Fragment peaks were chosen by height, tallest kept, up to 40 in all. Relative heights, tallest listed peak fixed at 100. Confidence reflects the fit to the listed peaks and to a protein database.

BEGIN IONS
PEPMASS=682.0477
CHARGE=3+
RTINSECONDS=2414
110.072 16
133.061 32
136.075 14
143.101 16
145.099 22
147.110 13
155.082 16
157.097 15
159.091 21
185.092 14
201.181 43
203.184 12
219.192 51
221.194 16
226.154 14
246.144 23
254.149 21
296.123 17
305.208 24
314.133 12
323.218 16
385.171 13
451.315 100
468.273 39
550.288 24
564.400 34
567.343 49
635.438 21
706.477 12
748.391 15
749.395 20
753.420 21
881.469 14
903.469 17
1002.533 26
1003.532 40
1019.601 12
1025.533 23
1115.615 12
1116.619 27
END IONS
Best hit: [+304.2054]-YVWQGSPSEAALK[+304.2054] 0.99
Mods: an iTRAQ 8-plex tag on the N-terminus and an iTRAQ 8-plex tag on K13
Theoretical neutral mass: 2043.1250 Da
Explained intensity: 42%
Cleavages seen: 9 of 12
From protein: Small ribosomal subunit protein mS35 mitochondrial conserved domain-containing protein (C7M84_007287, A0A3R7PQU7)
Protein positions: 276-288
Species: Penaeus vannamei
Precursor neutral mass: 2043.121 Da
Fragment assignments: 451.315 y(1), 564.400 y(2), 635.438 y(3), 706.477 y(4), 1019.601 y(7), 468.273 b(1), 567.343 b(2), 753.420 b(3), 881.469 b(4), 1025.533 b(6), 296.123 PSE-H2O internal, 314.133 PSE internal, 385.171 PSEA internal, 136.075 imm Y, 159.091 imm W

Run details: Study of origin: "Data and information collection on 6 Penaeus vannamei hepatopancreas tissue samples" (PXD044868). Taxon: Penaeus vannamei. Conditions of this sample: material: hepatopancreas; treatment: white spot syndrome virus infection; time: 12 h post infection. Proteolytic enzyme: trypsin. Recorded on Q Exactive HF.